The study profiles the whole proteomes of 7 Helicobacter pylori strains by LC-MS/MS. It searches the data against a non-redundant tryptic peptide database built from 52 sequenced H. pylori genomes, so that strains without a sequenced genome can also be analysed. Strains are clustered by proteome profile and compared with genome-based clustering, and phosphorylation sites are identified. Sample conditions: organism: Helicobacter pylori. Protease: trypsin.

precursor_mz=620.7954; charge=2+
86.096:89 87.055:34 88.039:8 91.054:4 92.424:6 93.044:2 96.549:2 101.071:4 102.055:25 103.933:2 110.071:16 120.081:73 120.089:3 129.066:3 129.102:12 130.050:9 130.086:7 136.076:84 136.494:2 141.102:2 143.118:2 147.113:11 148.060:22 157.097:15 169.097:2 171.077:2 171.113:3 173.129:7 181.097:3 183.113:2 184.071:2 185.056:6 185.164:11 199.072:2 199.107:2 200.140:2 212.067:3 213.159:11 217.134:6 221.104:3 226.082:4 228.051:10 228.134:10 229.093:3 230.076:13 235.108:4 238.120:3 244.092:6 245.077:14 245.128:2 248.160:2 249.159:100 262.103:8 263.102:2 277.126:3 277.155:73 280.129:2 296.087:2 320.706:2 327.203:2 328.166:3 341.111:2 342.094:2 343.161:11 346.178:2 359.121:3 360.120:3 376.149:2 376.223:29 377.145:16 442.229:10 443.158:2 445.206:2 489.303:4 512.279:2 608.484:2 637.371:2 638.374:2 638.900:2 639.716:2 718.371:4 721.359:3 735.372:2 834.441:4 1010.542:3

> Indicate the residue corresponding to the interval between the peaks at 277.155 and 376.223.
The gap equals 99.068 and corresponds to valine (V), which has a residue mass of 99.068.

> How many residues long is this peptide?
Residues: 10.

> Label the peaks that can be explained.
| m/z | ion |
|---|---|
| 148.060 | y1 |
| 262.103 | y2 |
| 376.149 | y3 |
| 277.155 | b2 |
| 376.223 | b3 |
| 489.303 | b4 |
| 718.371 | b6 |
| 130.050 | y1-H2O |
| 244.092 | y2-H2O |
| 245.077 | y2-NH3 |
| 359.121 | y3-NH3 |
| 249.159 | a2 |
| 185.164 | internal IV-CO |
| 200.140 | internal IN-CO |
| 213.159 | internal IV |
| 228.134 | internal IN |
| 229.093 | internal NN |
| 230.076 | internal ND |
| 235.108 | internal DF-CO |
| 263.102 | internal DF |
| 327.203 | internal VIN |
| 343.161 | internal IND |
| 377.145 | internal NDF |
| 442.229 | internal VIND |
| 86.096 | Imm-L/I |
| 87.055 | Imm-N |
| 88.039 | Imm-D |
| 102.055 | Imm-E |
| 120.081 | Imm-F |
| 136.076 | Imm-Y |

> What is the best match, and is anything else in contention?
YIVINDFNNE
Certainty: 99%
Competing matches: none

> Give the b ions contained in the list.
b2, b3, b4 and b6.